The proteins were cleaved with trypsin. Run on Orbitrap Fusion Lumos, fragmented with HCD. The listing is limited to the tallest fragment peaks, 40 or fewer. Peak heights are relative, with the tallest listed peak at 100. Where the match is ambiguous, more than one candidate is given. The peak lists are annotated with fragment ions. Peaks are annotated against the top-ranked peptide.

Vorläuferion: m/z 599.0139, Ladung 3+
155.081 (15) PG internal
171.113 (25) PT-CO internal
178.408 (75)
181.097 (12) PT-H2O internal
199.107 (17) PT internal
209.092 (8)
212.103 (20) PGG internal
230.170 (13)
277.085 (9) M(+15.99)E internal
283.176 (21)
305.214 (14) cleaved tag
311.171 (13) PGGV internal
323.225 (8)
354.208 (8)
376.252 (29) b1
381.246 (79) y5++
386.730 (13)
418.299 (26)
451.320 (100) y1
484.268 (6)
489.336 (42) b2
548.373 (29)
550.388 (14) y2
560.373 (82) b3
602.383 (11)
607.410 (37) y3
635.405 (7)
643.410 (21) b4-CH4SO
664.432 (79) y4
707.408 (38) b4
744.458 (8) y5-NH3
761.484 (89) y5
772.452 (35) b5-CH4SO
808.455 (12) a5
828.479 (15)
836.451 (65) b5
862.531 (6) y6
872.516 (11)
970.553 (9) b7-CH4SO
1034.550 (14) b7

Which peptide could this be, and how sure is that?
(+304.21)-ALAM(+15.99)EPTPGGVK(+304.21)
Estimated confidence: near certain
Also possible: -

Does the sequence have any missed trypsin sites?
No site was missed.

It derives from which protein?
Diphosphomevalonate decarboxylase (MVD, P53602), residues 357 to 368.

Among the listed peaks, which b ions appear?
b1, b2, b3, b4, b5 and b7.